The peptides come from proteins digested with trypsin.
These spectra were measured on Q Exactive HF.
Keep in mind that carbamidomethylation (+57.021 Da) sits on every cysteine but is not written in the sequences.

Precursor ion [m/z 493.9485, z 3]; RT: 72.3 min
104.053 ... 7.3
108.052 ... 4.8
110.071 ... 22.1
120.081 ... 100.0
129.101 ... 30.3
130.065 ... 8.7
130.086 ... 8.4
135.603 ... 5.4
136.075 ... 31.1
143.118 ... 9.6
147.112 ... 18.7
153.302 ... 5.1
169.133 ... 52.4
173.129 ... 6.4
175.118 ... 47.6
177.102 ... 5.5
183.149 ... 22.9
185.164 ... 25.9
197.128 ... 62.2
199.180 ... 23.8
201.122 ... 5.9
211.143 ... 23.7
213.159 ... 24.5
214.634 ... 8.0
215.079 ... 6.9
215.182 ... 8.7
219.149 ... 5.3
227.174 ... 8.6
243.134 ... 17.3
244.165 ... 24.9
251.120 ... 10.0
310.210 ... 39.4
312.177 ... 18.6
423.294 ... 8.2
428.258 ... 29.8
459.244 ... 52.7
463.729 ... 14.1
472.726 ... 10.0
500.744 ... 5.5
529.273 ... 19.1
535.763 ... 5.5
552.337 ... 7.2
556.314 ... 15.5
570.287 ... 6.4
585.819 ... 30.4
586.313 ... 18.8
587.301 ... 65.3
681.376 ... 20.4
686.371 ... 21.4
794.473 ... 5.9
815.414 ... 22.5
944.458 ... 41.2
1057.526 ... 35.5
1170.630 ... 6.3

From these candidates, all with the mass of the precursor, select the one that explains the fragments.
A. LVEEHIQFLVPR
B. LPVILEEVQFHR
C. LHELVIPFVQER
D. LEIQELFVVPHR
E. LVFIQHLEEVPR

Selected: B, LPVILEEVQFHR.

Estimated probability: 99%
Fragment matches:
120.081,imm F
587.301,y4
197.128,int. PV
459.244,y3
169.133,int. PV-CO
175.118,y1
944.458,y7
310.210,b3
1057.526,y8
585.819,y9++
185.164,int. VI-CO
213.159,int. VI
199.180,int. IL-CO
211.143,b2
183.149,a2
815.414,y6
110.071,imm H
686.371,y5
681.376,int. PVILEE
529.273,y8++
312.177,y2
243.134,int. LE
463.729,y7-H2O++
472.726,y7++
227.174,int. IL
423.294,b4
552.337,int. PVILE
1170.630,y9
794.473,b7